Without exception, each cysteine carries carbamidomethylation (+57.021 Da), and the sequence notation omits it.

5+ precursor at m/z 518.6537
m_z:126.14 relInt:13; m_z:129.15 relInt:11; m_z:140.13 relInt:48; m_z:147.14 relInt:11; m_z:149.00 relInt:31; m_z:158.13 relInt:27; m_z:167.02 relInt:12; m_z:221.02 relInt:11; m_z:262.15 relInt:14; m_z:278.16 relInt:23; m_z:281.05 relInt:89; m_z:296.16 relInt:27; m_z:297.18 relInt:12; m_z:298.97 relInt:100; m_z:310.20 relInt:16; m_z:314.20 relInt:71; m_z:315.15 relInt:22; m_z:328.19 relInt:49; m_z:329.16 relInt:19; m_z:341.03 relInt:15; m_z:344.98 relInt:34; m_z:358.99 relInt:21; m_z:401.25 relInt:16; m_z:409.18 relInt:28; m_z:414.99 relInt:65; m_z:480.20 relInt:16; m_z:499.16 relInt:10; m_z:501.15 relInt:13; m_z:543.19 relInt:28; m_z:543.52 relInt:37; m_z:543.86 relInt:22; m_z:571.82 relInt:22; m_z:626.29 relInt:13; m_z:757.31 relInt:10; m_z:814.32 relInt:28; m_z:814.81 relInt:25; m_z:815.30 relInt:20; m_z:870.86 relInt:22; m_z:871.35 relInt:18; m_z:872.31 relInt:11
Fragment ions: {"y_1 +K": 147.14, "y_2 +D": 262.15, "y_3 +F": 409.18, "y_4 +A": 480.20, "b_2 +GY": 221.02, "b_7++": 401.25, "b_9++ +AE": 501.15, "b_13++": 757.31, "b_14++ +D": 814.32, "b_14+++": 543.52, "b_15++ +L": 870.86, "y_1-H2O": 129.15}
Peptide: GYKHEEGAEQFVHDLIANAAFDK (0.99)
Modifications: none
Molecular formula: C116H169N31O37
Matched intensity: 20%
Residues the ladder does not order: G1-Y2, K3-G7, A8-E9, Q10-H13, I16-A19

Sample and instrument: The sample was sourced from Trichodesmium erythraeum IMS101. Enzymatic digestion was performed using trypsin. The instrument used was Orbitrap Fusion. Expect fragment mass errors of up to 0.5 m/z.